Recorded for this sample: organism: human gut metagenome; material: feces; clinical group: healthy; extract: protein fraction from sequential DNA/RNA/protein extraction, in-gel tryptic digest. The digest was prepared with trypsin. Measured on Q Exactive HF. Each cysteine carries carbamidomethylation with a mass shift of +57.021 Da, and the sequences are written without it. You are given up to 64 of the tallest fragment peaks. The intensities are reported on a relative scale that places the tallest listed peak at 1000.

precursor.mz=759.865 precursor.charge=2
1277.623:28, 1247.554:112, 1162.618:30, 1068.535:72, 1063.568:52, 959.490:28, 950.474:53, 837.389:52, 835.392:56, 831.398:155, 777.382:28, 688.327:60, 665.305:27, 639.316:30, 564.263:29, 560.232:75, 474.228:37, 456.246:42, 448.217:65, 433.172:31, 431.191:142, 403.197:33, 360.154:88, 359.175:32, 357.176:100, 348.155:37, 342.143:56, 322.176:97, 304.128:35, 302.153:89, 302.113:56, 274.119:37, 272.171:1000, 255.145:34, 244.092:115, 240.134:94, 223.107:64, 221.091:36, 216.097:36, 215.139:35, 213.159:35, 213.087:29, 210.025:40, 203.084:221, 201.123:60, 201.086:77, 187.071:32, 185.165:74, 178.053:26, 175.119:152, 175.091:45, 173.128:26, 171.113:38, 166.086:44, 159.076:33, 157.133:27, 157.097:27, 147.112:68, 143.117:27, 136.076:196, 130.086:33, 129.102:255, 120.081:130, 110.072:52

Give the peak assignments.
- 175.119: y_1+ +R
- 272.171: y_2+ +P
- 831.398: y_7+
- 959.490: y_8+ +K
- 213.087: b_2+ +(-17.03)-QT
- 360.154: b_3+ +F
- 431.191: b_4+ +A
- 560.232: b_5+ +E
- 688.327: b_6+ +K
- 1247.554: b_11+
- 255.145: y_2-NH3+
- 342.143: b_3-H2O+
- 403.197: a_4+
- 201.086: internal-AE
- 348.155: internal-FAE
- 120.081: immonium F

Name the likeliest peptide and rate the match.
{"(-17.03)-QTFAEKPAEFDPR": 0.99}

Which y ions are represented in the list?
y1, y2, y7 and y8.

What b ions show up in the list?
b2, b3, b4, b5, b6 and b11.

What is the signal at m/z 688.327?
m/z 688.327 is identified as b_6+, representing the first 6 residues (QTFAEK), charge 1+.

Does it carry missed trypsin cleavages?
The peptide contains none.